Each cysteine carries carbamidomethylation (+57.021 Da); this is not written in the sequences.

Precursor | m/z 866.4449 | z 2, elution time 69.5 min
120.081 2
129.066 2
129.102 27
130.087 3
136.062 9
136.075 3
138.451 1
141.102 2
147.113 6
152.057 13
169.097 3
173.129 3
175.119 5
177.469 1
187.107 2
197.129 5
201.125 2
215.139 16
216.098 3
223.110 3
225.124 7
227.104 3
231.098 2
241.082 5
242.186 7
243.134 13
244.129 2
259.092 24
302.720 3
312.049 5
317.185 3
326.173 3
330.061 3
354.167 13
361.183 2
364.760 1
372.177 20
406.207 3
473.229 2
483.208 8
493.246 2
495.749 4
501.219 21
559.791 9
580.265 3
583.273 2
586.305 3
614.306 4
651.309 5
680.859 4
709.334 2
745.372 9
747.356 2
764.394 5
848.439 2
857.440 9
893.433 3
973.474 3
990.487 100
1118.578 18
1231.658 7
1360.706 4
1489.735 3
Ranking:
1) EIEELKPEIASSGSSR: 0.99
Chemical formula: C72H122N20O29 | Precursor error: +3.8 ppm | Share of listed intensity explained: 75% | Backbone bonds with an ion: 12 of 15 | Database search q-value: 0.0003 | Observed mass: 1730.875 Da | Residues the ladder does not order: E1-I2, G13-S15
Identified fragments:
175.119  y1
215.139  a2
225.124  b2-H2O
227.104  int PE
231.098  int EE-CO
241.082  int EE-H2O
242.186  int LK
243.134  b2
259.092  int EE
354.167  b3-H2O
372.177  b3
406.207  y4
483.208  b4-H2O
493.246  y5
495.749  y10(2+)
501.219  b4
559.791  y11(2+)
580.265  y6
586.305  a5
614.306  b5
651.309  y7
680.859  y13(2+)
745.372  y14(2+)
747.356  y8-NH3
764.394  y8
857.440  prec-H2O(2+)
893.433  y9
973.474  y10-NH3
990.487  y10
1118.578  y11
1231.658  y12
1360.706  y13
1489.735  y14

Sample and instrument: Species listed for the study: Caenorhabditis elegans and Homo sapiens. Cleavage enzyme: trypsin. Mass spectrometer Q Exactive HF, fragmentation HCD.